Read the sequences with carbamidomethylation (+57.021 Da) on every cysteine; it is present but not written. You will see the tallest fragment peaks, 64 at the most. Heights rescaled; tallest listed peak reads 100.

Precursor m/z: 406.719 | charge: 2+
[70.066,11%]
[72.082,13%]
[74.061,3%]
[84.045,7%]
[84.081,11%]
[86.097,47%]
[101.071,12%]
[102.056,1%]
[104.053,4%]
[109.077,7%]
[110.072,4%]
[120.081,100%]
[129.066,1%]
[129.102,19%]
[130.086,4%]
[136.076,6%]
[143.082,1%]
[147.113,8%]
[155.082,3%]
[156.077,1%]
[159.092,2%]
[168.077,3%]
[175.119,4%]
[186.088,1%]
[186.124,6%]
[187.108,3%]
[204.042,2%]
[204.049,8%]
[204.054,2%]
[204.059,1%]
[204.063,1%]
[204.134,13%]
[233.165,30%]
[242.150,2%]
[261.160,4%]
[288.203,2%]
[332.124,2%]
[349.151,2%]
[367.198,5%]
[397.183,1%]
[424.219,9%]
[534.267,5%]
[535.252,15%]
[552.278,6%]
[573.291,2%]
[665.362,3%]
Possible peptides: {"FLQGYGK": 0.99}
Backbone bonds with an ion: 6 of 6
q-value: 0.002
Observed mass: 811.423 Da
Order taken from the database: none
Identified fragments: 120.081 (imm(F)); 86.097 (imm(L/I)); 233.165 (a2); 129.102 (y1-H2O); 535.252 (y5-NH3); 204.134 (y2); 101.071 (imm(Q)); 84.081 (imm(K-NH3)); 424.219 (y4); 147.113 (y1); 84.045 (imm(Q-NH3)); 136.076 (imm(Y)); 552.278 (y5); 186.124 (y2-H2O); 367.198 (y3); 130.086 (y1-NH3); 261.160 (b2); 665.362 (y6); 187.108 (y2-NH3); 242.150 (internal LQ); 349.151 (internal QGY); 186.088 (internal QG)

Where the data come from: Digested with trypsin. The spectra were recorded on Q Exactive.